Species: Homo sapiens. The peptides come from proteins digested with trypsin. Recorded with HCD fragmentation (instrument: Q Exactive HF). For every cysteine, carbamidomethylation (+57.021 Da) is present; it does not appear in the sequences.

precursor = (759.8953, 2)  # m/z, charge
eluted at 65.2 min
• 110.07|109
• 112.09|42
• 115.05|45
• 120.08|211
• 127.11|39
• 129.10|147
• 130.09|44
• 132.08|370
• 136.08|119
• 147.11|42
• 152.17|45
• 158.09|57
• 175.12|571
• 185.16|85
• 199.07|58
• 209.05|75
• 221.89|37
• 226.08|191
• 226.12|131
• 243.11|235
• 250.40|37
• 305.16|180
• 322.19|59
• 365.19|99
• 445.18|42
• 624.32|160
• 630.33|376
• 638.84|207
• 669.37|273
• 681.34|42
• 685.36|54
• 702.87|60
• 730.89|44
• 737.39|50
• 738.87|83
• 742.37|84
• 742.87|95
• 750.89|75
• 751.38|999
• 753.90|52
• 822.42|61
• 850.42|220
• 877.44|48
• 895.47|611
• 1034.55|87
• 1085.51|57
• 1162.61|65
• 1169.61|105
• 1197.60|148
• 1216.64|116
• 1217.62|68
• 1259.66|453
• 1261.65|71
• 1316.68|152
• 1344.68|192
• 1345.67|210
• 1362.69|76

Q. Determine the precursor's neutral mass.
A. Multiplying (m/z − 1.00728) by 2 gives a neutral mass of 1517.776 Da.

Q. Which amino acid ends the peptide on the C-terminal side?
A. R (arginine).

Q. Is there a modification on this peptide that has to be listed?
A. No, there is none to report.

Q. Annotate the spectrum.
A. 175.12 (y1 +R) | 322.19 (y2 +F) | 669.37 (y5 +SFL) | 895.47 (y7 +PE) | 638.84 (y10(2+) +PQR) | 702.87 (y11(2+) +Q) | 243.11 (b2 +NQ) | 624.32 (b5 +PQR) | 850.42 (b7 +PE) | 1197.60 (b10 +SFL) | 1344.68 (b11 +F) | 158.09 (y1-17) | 305.16 (y2-17) | 1034.55 (y8-17) | 1162.61 (y9-17) | 1259.66 (y10-17) | 630.33 (y10-17(2+)) | 226.08 (b2-17) | 822.42 (a7) | 1316.68 (a11) | 750.89 (precursor-18(2+)) | 751.38 (precursor-17(2+)) | 226.12 (int. QP) | 112.09 (imm R-17) | 120.08 (imm F)

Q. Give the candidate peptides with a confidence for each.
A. NQPQRPESFLFR
P(correct): 99%

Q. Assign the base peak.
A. It is precursor-17(2+) at m/z 751.38: the whole peptide after loss of ammonia.

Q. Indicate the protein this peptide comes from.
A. DISP complex protein LRCH3 (LRCH3, Q96II8), residues 604 to 615.